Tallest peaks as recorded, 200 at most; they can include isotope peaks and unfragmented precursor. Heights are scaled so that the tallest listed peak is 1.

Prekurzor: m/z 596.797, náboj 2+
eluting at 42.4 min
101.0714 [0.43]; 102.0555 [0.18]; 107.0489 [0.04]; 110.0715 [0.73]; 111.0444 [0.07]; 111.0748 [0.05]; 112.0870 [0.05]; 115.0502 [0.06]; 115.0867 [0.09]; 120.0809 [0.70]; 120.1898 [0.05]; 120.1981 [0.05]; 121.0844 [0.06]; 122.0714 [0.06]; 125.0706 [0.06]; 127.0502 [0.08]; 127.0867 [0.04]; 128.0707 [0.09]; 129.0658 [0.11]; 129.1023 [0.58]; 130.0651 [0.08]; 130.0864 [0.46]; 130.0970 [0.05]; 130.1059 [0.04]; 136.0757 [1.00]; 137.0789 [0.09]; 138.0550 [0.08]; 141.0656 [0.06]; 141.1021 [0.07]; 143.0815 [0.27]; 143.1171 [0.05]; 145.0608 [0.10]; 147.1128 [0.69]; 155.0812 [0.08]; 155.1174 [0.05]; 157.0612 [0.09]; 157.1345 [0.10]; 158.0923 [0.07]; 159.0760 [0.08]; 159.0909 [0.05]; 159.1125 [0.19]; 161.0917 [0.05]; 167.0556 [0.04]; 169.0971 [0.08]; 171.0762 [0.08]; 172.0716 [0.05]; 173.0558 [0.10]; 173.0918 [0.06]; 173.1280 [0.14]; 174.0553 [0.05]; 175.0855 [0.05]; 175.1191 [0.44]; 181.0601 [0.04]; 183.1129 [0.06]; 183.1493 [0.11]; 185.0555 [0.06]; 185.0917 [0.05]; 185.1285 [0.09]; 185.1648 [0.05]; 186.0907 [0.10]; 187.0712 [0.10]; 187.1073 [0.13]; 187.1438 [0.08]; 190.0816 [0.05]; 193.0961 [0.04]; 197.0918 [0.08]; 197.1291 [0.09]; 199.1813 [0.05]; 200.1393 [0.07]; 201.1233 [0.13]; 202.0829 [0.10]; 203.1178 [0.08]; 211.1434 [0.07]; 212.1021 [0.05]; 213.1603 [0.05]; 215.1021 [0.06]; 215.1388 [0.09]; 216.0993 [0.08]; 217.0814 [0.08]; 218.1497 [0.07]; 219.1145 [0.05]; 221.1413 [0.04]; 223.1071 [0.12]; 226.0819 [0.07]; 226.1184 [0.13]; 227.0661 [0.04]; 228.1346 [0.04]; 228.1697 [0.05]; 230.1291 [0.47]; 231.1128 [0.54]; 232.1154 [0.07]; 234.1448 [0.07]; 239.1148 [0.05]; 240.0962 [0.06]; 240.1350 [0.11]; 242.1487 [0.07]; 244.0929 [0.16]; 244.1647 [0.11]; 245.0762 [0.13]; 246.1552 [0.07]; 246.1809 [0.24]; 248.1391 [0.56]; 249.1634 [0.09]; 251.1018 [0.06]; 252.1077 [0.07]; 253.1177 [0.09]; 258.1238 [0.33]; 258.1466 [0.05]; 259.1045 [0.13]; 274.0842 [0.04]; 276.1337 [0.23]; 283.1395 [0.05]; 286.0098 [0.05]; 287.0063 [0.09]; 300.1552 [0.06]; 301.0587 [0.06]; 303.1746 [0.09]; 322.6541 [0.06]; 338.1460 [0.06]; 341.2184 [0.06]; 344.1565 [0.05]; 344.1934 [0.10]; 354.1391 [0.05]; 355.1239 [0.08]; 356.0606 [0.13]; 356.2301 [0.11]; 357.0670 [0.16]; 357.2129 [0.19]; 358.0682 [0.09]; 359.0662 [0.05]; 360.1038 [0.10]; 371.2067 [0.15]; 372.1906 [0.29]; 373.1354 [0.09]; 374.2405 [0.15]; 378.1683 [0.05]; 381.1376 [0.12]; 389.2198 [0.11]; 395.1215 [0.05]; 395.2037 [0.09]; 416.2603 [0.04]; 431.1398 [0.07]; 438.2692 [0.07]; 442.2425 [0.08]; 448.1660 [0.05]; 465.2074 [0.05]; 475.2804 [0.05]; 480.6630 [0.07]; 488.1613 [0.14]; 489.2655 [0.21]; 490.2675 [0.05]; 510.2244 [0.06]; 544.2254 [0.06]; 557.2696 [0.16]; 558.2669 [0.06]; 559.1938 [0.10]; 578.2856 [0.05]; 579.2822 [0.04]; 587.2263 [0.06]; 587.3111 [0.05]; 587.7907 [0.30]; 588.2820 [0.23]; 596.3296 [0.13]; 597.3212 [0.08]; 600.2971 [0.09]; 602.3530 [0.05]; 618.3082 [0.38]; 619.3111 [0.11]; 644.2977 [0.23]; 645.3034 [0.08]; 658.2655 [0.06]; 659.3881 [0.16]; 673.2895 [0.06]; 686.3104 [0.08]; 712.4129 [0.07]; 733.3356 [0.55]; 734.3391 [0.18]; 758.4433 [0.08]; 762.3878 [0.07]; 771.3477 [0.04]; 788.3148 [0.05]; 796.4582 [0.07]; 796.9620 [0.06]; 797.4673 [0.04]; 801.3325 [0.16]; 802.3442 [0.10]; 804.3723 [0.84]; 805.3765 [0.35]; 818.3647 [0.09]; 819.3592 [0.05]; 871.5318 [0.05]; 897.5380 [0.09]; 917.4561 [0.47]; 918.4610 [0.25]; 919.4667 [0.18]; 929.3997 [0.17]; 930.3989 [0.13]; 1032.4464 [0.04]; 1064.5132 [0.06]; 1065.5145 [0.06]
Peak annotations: 147.1128 [y1+ +K]; 246.1809 [y2+ +V]; 374.2405 [y3+ +Q]; 489.2655 [y4+ +D]; 618.3082 [y5+ +E]; 733.3356 [y6+ +D]; 804.3723 [y7+ +A]; 917.4561 [y8+ +L]; 276.1337 [b2+ +QF]; 389.2198 [b3+ +L]; 129.1023 [y1-H2O+]; 130.0864 [y1-NH3+]; 228.1697 [y2-H2O+]; 356.2301 [y3-H2O+]; 357.2129 [y3-NH3+]; 600.2971 [y5-H2O+]; 258.1238 [b2-H2O+]; 259.1045 [b2-NH3+]; 371.2067 [b3-H2O+]; 372.1906 [b3-NH3+]; 442.2425 [b4-H2O+]; 557.2696 [b5-H2O+]; 686.3104 [b6-H2O+]; 801.3325 [b7-H2O+]; 929.3997 [b8-H2O+]; 101.0714 [a1+]; 248.1391 [a2+]; 587.7907 [parent-H2O++]; 588.2820 [parent-NH3++]; 157.1345 [int. LA-CO]; 159.0760 [int. AD-CO]; 185.1285 [int. LA]; 187.0712 [int. AD]; 200.1393 [int. QV-CO]; 216.0993 [int. DQ-CO]; 217.0814 [int. DE-CO]; 227.0661 [int. DE-H2O]; 228.1346 [int. QV]; 244.0929 [int. DQ]; 245.0762 [int. DE]; 300.1552 [int. LAD]; 355.1239 [int. EDQ-H2O]; 360.1038 [int. DED]; 373.1354 [int. EDQ]; 431.1398 [int. ADED]; 488.1613 [int. DEDQ]; 102.0555 [E immonium]; 120.0809 [F immonium]; 121.0844 [F immonium 13C]; 490.2675 [y4+ 13C]; 619.3111 [y5+ 13C]; 734.3391 [y6+ 13C]; 805.3765 [y7+ 13C]; 918.4610 [y8+ 13C]; 919.4667 [y8+ 13C2]; 930.3989 [b8-H2O+ 13C]
Call: QFLADEDQVK
Posterior probability: 0.99
Formula: C52H81N13O19 | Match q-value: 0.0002 | Observed mass: 1191.579 Da | Residues whose order the peaks leave open: Q1-F2

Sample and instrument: The material is from Drosophila melanogaster. Proteins were subjected to digestion with trypsin. Acquisition: HCD on Q Exactive.